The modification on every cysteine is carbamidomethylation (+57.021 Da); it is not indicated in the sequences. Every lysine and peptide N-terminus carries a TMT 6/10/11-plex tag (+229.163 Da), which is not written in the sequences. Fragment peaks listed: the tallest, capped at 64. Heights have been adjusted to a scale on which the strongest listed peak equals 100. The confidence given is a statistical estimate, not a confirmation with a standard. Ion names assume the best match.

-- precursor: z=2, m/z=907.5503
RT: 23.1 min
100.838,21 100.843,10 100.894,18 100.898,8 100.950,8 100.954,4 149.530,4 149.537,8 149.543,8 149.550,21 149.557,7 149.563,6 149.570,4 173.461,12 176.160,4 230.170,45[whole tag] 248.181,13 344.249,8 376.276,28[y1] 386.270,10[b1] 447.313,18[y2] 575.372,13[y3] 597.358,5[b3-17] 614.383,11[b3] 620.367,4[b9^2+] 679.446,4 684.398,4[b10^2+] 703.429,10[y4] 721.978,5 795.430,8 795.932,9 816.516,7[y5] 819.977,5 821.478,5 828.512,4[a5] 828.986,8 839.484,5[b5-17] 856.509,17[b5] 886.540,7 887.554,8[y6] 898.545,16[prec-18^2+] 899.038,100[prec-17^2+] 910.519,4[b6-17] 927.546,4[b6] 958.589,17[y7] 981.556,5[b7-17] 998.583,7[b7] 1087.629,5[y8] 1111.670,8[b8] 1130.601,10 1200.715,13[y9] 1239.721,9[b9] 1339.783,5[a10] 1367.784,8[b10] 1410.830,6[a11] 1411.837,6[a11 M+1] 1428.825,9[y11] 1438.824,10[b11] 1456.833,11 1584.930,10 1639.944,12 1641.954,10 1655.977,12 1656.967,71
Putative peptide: RVELEAALQQAK
Confidence: firm, 99%
Modified residues: only the fixed ones
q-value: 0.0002
Protein match: Keratin, type II cytoskeletal 4 (KRT4, P19013)
Position in protein: 401-412
Observed mass: 1813.086 Da

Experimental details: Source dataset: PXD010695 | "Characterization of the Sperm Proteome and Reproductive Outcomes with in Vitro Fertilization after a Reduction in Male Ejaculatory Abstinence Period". The sample is from Homo sapiens. Proteolytic enzyme: trypsin. Instrument used: Orbitrap Fusion. Fragmentation used: HCD.